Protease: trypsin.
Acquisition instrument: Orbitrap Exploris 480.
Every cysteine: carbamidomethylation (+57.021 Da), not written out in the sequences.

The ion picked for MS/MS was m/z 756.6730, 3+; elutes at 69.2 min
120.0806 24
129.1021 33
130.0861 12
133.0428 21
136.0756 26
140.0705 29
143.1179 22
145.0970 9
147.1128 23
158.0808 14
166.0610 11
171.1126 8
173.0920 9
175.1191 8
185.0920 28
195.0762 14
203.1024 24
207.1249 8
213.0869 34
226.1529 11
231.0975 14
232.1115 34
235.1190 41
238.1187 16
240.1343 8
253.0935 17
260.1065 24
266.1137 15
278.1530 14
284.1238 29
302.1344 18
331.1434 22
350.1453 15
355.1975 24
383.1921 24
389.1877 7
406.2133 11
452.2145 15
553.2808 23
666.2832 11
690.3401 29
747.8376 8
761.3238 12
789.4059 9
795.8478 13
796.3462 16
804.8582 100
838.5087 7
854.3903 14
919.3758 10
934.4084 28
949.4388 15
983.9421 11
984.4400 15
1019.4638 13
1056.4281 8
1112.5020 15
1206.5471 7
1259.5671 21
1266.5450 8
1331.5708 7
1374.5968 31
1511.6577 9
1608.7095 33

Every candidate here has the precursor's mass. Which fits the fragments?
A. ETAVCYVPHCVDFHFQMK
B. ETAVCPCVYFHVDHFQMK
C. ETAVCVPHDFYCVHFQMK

C (ETAVCVPHDFYCVHFQMK). b and y ions that find a matching peak: 11 for A, 11 for B and 19 for C.

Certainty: 0.99
Labelled peaks: 147.11 -> y(1), 278.15 -> y(2), 406.21 -> y(3), 553.28 -> y(4), 690.34 -> y(5), 789.41 -> y(6), 949.44 -> y(7), 1112.50 -> y(8), 1259.57 -> y(9), 1374.60 -> y(10), 1511.66 -> y(11), 1608.71 -> y(12), 804.86 -> y(12) 2+, 854.39 -> y(13) 2+, 934.41 -> y(14) 2+, 983.94 -> y(15) 2+, 1019.46 -> y(16) 2+, 231.10 -> b(2), 302.13 -> b(3), 129.10 -> y(1)-H2O, 130.09 -> y(1)-NH3, 389.19 -> y(3)-NH3, 795.85 -> y(12)-H2O 2+, 796.35 -> y(12)-NH3 2+, 213.09 -> b(2)-H2O, 284.12 -> b(3)-H2O, 383.19 -> b(4)-H2O, 203.10 -> a(2), 143.12 -> AV-CO internal, 145.10 -> TA-CO internal, 171.11 -> AV internal, 173.09 -> TA internal, 207.12 -> PH-CO internal, 232.11 -> VC-CO internal, 235.12 -> PH internal, 253.09 -> HD internal, 260.11 -> VC internal, 331.14 -> AVC internal, 350.15 -> PHD internal, 120.08 -> imm(F), 133.04 -> imm(C(cam)), 136.08 -> imm(Y), 984.44 -> y(15) 2+ 13C